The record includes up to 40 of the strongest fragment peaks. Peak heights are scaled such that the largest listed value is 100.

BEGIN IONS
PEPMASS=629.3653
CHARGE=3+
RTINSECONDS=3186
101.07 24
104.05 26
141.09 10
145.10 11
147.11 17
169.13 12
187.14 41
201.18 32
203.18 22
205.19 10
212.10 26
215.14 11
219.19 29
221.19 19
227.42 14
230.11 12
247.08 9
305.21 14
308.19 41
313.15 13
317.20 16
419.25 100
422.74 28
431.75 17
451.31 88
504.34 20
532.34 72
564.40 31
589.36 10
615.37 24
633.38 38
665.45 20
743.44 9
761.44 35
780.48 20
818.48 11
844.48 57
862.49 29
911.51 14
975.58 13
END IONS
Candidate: [iTRAQ8plex]-NITQTLMDTLK[iTRAQ8plex] (almost certain, 99%)
Mods: an iTRAQ 8-plex tag on the N-terminus and an iTRAQ 8-plex tag on K11
Monoisotopic mass: 1885.0804 Da
Explained intensity: 65%
Bonds covered: 10 of 10
Precursor neutral mass: 1885.074 Da
Residues whose order the peaks leave open: none
Identified fragments:
ion	m/z
immonium Q	101.07
immonium M	104.05
internal TQ-18	212.10
internal TQ	230.11
internal MD	247.08
whole tag	305.21
b(1)	419.25
y(1)	451.31
a(2)	504.34
b(2)	532.34
y(2)	564.40
b(3)-18	615.37
b(3)	633.38
y(3)	665.45
b(4)-18	743.44
b(4)	761.44
y(4)	780.48
b(5)-18	844.48
b(5)	862.49
y(5)	911.51
b(6)	975.58

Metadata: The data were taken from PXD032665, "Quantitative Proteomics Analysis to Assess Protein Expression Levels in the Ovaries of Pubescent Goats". The sample originates from Capra hircus. Recorded for this sample: strain: Anhui white goat; material: ovary; itraq mix: prepubertal and pubertal ovaries. Digestion: trypsin. Instrument: Q Exactive HF.